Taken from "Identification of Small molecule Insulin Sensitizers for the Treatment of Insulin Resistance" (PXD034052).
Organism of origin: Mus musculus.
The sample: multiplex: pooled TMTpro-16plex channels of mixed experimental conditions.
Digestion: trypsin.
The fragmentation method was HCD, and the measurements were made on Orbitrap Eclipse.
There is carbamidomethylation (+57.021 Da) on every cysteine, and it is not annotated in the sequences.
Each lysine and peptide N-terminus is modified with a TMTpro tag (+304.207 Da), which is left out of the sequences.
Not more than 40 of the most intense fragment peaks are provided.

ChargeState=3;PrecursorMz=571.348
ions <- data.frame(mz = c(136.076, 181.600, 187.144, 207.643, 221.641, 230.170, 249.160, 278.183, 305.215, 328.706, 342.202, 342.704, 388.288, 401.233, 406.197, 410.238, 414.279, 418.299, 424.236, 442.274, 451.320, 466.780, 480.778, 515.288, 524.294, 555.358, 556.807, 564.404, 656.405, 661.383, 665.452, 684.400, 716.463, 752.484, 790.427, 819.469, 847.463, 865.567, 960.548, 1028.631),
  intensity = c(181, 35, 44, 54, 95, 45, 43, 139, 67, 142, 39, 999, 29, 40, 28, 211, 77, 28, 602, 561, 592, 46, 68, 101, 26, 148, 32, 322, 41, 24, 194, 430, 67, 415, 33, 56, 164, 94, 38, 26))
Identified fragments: 451.320 (y1+ +K); 564.404 (y2+ +L); 665.452 (y3+ +T); 752.484 (y4+ +S); 865.567 (y5+ +L); 1028.631 (y6+ +Y); 442.274 (b1+ +H); 221.641 (b1++); 555.358 (b2+ +L); 278.183 (b2++); 684.400 (b3+ +E); 342.704 (b3++); 847.463 (b4+ +Y); 424.236 (b4++); 960.548 (b5+ +L); 480.778 (b5++); 524.294 (b6++ +S); 515.288 (b6-H2O++); 414.279 (a1+); 656.405 (a3+); 819.469 (a4+); 406.197 (int(LEY)); 136.076 (imm(Y)); 305.215 (intact tag)
Proposed peptides:
* HLEYLSTLK [0.99]
Explained intensity: 86% | Backbone bonds with an ion: 8 of 8 | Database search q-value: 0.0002 | Termini: one end was not made by the enzyme | Stretches of unproven order: none